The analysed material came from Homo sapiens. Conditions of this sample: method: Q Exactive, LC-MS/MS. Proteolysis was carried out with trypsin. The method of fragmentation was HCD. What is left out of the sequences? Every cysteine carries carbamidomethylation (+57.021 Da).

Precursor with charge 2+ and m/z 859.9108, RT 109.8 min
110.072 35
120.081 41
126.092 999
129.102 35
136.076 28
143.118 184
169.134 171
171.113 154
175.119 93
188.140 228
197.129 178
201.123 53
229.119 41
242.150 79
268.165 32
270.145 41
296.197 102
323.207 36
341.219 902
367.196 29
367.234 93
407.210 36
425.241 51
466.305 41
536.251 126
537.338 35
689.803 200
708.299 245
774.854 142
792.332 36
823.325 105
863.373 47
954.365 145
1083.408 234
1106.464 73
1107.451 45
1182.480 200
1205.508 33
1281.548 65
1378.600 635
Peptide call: [Acetyl]-VAKPVVEMDGDEMTR
Est. probability: 0.60
Other possibilities: VAK[Acetyl]PVVEMDGDEMTR (prob. 0.40)
The site of the modification is ambiguous.
Neutral mass: 1717.807 Da
Assignments, taking the likeliest candidate: int PV-CO at 169.134, y1 at 175.119, int PV at 197.129, int VE-CO at 201.123, int VE at 229.119, int PVV at 296.197, b3-H2O at 323.207, b3 at 341.219, y3 at 407.210, int PVVE at 425.241, y4 at 536.251, b5 at 537.338, y12 2+ at 689.803, y6 at 708.299, y7 at 823.325, y8 at 954.365, y9 at 1083.408, y10 at 1182.480, y11 at 1281.548, y12 at 1378.600